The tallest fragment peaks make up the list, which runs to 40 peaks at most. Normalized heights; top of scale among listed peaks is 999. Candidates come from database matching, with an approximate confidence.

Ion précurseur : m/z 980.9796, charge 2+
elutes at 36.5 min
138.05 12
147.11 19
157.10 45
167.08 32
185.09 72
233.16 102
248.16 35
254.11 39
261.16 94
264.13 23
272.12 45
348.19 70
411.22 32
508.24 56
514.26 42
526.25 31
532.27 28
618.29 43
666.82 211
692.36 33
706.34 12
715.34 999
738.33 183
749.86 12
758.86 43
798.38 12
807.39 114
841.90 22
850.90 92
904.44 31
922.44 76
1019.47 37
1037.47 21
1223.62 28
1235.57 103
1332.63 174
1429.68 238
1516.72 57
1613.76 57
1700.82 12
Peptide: FLSPSPPPTDALPDDYTK
Est. probability: 0.99
Calculated monoisotopic mass: 1959.9466 Da
Mass error: -1.0 ppm
Share of listed intensity explained: 98%
Backbone bonds with an ion: 13 of 17
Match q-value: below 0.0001
Taxon: Nezara viridula
Measured neutral mass: 1959.945 Da
Residues the ladder does not order: F1-L2, P8-T9, A11-L12, P13-D14
Labelled peaks: y(1) (147.11), int(SP-CO) (157.10), int(SP-H2O) (167.08), int(SP) (185.09), a(2) (233.16), y(2) (248.16), int(SPS-H2O) (254.11), b(2) (261.16), int(SPS) (272.12), b(3) (348.19), y(3) (411.22), y(4)-H2O (508.24), b(5)-H2O (514.26), y(4) (526.25), b(5) (532.27), y(11)^2+ (618.29), y(12)^2+ (666.82), y(13)-H2O^2+ (706.34), y(13)^2+ (715.34), y(6) (738.33), y(14)-H2O^2+ (749.86), y(14)^2+ (758.86), y(15)-H2O^2+ (798.38), y(15)^2+ (807.39), y(16)-H2O^2+ (841.90), y(16)^2+ (850.90), y(8)-H2O (904.44), y(8) (922.44), y(9)-H2O (1019.47), y(9) (1037.47), b(12) (1223.62), y(11) (1235.57), y(12) (1332.63), y(13) (1429.68), y(14) (1516.72), y(15) (1613.76)

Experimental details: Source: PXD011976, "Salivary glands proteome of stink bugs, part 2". Material from Nezara viridula was analysed. Conditions of this sample: material: salivary glands; sex and stage: mature female; extract: soluble protein extract, trypsin digest. Digestion of the proteins employed trypsin. MS/MS acquired on Q Exactive Plus.